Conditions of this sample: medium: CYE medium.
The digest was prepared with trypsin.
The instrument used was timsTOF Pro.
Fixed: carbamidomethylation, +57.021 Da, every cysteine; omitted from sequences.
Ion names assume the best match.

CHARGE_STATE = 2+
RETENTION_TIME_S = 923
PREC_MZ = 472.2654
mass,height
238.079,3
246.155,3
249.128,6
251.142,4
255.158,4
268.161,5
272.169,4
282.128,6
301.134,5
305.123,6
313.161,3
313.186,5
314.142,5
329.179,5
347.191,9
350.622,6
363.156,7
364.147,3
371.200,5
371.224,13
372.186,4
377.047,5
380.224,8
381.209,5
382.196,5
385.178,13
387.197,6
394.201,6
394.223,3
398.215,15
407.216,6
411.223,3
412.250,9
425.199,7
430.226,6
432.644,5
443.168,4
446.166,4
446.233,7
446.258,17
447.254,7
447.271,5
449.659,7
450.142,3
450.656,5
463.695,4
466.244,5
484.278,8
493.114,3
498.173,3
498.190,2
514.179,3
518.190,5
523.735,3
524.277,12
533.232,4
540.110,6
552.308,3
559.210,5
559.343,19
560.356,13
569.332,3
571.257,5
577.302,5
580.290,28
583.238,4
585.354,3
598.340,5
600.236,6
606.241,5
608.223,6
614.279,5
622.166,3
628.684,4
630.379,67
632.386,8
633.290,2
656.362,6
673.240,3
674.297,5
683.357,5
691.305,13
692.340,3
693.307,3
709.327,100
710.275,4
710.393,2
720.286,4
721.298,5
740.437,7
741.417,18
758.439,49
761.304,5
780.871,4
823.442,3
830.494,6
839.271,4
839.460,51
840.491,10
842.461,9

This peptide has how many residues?
The peptide is 9 residues long.

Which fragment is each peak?
* 630.379 = y6
* 758.439 = y7
* 559.343 = y5
* 741.417 = y7-17
* 446.258 = y4
* 385.178 = b4
* 347.191 = y3
* 740.437 = y7-18
* 314.142 = b3
* 329.179 = y3-18
* 313.186 = internal QAI

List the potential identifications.
1. NAQAIVEAK (very strong, 99%)

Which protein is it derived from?
UDP-N-acetylglucosamine--N-acetylmuramyl-(pentapeptide) pyrophosphoryl-undecaprenol N-acetylglucosamine transferase (murG, A5FIY3), residues 298 to 306.